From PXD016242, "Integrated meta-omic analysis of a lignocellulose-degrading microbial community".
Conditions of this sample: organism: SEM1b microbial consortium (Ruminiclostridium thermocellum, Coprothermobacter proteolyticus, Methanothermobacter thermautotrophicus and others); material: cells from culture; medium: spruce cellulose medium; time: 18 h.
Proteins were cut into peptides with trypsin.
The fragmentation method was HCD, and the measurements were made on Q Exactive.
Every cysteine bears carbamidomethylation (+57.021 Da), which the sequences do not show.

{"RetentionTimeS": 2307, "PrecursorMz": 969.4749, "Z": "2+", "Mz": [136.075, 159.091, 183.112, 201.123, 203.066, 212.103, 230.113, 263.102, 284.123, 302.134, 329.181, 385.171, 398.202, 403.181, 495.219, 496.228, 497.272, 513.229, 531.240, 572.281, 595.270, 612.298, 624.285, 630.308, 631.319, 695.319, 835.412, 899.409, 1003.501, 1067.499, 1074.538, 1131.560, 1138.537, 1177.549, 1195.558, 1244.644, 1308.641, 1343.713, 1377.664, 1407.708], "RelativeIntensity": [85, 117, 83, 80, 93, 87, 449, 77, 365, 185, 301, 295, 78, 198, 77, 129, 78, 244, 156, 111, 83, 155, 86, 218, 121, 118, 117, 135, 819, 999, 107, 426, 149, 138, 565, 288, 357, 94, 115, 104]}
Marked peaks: 496.228 is y(4), 624.285 is y(5) +Q, 695.319 is y(6) +A, 899.409 is y(8) +GF, 1067.499 is y(10) +PA, 1138.537 is y(11) +A, 1195.558 is y(12) +G, 1308.641 is y(13) +L, 1407.708 is y(14) +V, 203.066 is b(2) +DS, 302.134 is b(3) +V, 403.181 is b(4) +T, 531.240 is b(5) +Q, 630.308 is b(6) +V, 201.123 is y(2)-NH3, 631.319 is y(6)-CH4SO, 835.412 is y(8)-CH4SO, 1003.501 is y(10)-CH4SO, 1074.538 is y(11)-CH4SO, 1131.560 is y(12)-CH4SO, 1244.644 is y(13)-CH4SO, 1343.713 is y(14)-CH4SO, 284.123 is b(3)-H2O, 385.171 is b(4)-H2O, 513.229 is b(5)-H2O, 612.298 is b(6)-H2O, 212.103 is internal TQ-H2O, 230.113 is internal TQ, 329.181 is internal VTQ, 572.281 is internal PAGFAQ
Matches:
1) DSVTQVLGAPAGFAQMM[Oxidation]AK	0.55
2) DSVTQVLGAPAGFAQM[Oxidation]MAK	0.45
Observed mass: 1936.935 Da